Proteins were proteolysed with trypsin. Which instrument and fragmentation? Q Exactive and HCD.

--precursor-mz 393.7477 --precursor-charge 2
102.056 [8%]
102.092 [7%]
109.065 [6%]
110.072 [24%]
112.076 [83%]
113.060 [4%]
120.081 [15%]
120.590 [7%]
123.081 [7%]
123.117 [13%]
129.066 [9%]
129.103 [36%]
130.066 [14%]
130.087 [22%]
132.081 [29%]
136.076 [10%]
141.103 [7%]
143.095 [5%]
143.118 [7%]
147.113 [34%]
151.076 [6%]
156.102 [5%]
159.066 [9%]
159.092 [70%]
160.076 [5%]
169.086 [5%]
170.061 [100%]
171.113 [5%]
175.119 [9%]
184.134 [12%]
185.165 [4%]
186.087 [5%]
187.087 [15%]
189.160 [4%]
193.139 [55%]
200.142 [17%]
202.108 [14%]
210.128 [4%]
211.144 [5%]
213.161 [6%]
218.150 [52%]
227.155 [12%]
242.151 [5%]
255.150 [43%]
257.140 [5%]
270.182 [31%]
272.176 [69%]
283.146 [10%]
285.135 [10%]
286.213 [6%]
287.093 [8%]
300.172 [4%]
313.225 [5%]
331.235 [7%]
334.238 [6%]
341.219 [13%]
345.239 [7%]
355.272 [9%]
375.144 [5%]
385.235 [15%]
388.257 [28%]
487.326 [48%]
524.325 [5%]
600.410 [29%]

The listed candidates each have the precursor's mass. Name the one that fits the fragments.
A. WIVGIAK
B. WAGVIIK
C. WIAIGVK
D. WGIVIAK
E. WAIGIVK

A, that is, WIVGIAK.

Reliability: high, 99%
Peak identities: 129.103 (y(1)-H2O), 130.087 (y(1)-NH3), 147.113 (y(1)), 159.092 (immonium W), 218.150 (y(2)), 242.151 (int GIA), 270.182 (int IVG), 272.176 (a(2)), 300.172 (b(2)), 313.225 (y(3)-H2O), 331.235 (y(3)), 341.219 (int VGIA), 385.235 (precursor-NH3 2+), 388.257 (y(4)), 487.326 (y(5)), 600.410 (y(6))